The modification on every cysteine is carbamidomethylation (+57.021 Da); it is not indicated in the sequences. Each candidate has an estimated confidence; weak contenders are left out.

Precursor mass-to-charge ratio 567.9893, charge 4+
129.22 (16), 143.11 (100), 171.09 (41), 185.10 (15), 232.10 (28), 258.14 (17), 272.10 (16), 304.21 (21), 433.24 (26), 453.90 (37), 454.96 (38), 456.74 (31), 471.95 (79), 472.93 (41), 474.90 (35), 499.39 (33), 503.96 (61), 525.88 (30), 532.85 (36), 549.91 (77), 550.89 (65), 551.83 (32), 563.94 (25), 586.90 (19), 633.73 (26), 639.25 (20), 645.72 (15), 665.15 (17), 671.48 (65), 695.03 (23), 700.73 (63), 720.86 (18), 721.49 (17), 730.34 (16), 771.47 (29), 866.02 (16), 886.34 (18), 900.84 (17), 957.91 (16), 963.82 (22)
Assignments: 143.11: a2, 171.09: b2, 258.14: b3, 304.21: y2, 433.24: y3, 639.25: y17³⁺, 645.72: y11²⁺, 671.48: y18³⁺, 700.73: y19³⁺, 771.47: y6, 886.34: y7, 900.84: y16²⁺, 957.91: y17²⁺
Match: GLSPNNSGHDSTDTDSNHEER
Estimated probability: 0.99
Next best: -
Formula: C87H133N31O41 | Calculated mass: 2267.9275 Da | Backbone bonds with an ion: 9 of 20 | Protein: Zinc finger protein Aiolos (IKZF3, Q9UKT9) | Order taken from the database: G1-L2, N6-D10, S11-T14, S16-H18, E20-R21

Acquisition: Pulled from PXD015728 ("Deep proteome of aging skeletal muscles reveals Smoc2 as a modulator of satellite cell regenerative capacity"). Sample species: Homo sapiens. Protein digestion was performed with trypsin. The instrument used was Orbitrap Fusion Lumos. Expect fragment mass errors of up to 0.5 m/z.